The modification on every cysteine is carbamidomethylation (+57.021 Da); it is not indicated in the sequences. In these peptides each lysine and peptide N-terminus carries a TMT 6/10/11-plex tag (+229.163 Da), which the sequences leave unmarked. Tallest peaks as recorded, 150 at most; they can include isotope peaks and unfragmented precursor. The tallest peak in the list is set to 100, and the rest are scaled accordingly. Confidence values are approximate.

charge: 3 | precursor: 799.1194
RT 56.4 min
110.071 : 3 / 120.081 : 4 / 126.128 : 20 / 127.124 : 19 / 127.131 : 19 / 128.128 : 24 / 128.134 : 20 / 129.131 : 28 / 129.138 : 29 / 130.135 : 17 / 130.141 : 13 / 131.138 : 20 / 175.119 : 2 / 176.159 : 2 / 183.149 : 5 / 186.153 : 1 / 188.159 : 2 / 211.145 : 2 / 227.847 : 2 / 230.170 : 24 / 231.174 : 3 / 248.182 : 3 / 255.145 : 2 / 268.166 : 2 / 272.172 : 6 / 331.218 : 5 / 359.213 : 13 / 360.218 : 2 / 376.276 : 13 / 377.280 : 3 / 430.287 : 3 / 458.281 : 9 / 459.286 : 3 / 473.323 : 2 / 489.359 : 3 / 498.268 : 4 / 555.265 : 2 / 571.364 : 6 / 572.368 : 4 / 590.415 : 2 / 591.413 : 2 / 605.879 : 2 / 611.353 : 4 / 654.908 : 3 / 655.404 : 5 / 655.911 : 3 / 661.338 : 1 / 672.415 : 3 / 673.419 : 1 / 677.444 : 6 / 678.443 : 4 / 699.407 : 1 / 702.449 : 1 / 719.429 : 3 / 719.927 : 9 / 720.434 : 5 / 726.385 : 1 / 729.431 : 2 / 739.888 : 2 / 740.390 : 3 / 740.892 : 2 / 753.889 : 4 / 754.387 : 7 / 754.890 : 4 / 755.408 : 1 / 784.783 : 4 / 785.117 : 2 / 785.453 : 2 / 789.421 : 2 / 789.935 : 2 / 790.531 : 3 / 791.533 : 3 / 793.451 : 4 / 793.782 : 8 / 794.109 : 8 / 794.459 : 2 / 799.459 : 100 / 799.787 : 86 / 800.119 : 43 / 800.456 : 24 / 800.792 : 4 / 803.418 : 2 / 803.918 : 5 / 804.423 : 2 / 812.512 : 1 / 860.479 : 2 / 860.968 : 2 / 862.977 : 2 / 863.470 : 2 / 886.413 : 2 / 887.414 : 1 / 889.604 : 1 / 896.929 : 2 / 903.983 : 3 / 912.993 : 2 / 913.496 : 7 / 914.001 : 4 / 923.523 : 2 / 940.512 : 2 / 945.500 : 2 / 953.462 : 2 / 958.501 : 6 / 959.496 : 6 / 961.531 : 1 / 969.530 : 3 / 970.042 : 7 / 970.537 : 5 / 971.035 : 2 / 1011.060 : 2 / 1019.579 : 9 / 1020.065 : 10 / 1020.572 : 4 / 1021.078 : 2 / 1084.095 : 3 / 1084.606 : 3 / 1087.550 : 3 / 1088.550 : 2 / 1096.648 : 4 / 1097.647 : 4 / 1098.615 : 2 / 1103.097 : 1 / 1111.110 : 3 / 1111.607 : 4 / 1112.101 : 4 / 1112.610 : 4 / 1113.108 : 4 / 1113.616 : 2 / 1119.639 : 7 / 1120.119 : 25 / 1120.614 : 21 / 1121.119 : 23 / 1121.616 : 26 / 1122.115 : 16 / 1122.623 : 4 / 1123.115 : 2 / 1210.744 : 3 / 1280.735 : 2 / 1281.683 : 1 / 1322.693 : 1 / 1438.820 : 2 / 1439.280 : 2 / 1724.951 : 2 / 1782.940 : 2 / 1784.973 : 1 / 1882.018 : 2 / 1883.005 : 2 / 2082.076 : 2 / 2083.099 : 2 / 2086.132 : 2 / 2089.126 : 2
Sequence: no reliable match
Neutral mass: 2394.336 Da

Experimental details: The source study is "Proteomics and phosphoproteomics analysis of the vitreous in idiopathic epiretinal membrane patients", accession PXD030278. Source organism: Homo sapiens. The sample: material: vitreous humor. enzyme=trypsin. These are HCD spectra acquired on Orbitrap Exploris 480.